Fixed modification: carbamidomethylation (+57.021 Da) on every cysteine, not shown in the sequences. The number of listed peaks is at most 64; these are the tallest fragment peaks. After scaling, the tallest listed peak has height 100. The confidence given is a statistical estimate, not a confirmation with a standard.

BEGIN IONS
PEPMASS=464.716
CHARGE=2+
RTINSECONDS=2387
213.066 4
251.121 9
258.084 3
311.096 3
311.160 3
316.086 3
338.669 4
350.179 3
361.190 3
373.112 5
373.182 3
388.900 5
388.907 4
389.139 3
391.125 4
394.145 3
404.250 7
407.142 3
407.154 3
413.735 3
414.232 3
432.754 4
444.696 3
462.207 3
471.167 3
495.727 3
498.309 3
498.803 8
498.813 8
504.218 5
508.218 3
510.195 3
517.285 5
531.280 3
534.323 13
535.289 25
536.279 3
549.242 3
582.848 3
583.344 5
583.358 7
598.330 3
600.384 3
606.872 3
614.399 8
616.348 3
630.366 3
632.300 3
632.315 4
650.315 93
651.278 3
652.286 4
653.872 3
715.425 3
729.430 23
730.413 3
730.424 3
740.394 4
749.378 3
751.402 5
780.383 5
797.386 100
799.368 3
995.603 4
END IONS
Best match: MFDMSGIK
How sure: probable, 95%
Also possible: -
Modifications: none; Elemental formula: C40H65N9O12S2; Calculated monoisotopic mass: 927.4194 Da; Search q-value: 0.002; Source protein: Adenosylhomocysteinase (ahcY, A0ABY6HV84); Protein positions: 1-8; Protein's organism: Candidatus Lokiarchaeum; Precursor neutral mass: 927.417 Da; Residues whose order the peaks leave open: S5-K8
Marked peaks: 404.250 [y4] | 535.289 [y5] | 650.315 [y6] | 797.386 [y7] | 394.145 [b3] | 517.285 [y5-H2O] | 632.300 [y6-H2O] | 251.121 [a2] | 391.125 [int(DMSG)]

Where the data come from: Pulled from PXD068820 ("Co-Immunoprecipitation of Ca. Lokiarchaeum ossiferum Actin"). The material is from Candidatus Lokiarchaeum ossiferum. Sample conditions: material: formaldehyde-crosslinked cell lysate; treatment: IgG beads (control); extract: immunoprecipitation, on-bead digest. Peptides were produced with trypsin as the protease. Acquired on timsTOF HT.